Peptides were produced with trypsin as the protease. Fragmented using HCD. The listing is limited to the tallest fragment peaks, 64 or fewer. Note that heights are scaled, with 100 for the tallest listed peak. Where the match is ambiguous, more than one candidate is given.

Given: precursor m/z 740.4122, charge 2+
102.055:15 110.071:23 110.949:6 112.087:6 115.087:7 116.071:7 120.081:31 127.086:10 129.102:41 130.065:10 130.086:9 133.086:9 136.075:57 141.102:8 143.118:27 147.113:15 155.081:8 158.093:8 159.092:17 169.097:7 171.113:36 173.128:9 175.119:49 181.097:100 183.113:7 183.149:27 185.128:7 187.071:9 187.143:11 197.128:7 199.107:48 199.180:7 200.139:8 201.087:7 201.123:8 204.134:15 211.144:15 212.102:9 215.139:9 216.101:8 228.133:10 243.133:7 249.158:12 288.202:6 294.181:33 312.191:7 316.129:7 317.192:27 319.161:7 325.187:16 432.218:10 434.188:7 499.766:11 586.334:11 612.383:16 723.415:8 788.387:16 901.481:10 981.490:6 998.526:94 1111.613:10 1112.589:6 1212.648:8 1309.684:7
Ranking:
- AVPTLPINLEDAAR (0.99)
Mods: none
Molecular formula: C65H110N18O21
Monoisotopic mass: 1478.8093 Da
Share of listed intensity explained: 36%
Backbone bonds with an ion: 9 of 13
Precursor neutral mass: 1478.810 Da
Order taken from the database: A1-V2, N8-E10
Annotation: 102.055 -> Imm-E, 112.087 -> Imm-R-NH3, 143.118 -> a2, 158.093 -> y1-NH3, 171.113 -> b2, 175.119 -> y1, 294.181 -> PTL-H2O internal, 312.191 -> PTL internal, 317.192 -> y3, 325.187 -> PIN internal, 432.218 -> y4, 499.766 -> y9²⁺, 788.387 -> y7, 901.481 -> y8, 981.490 -> y9-NH3, 998.526 -> y9, 1111.613 -> y10, 1212.648 -> y11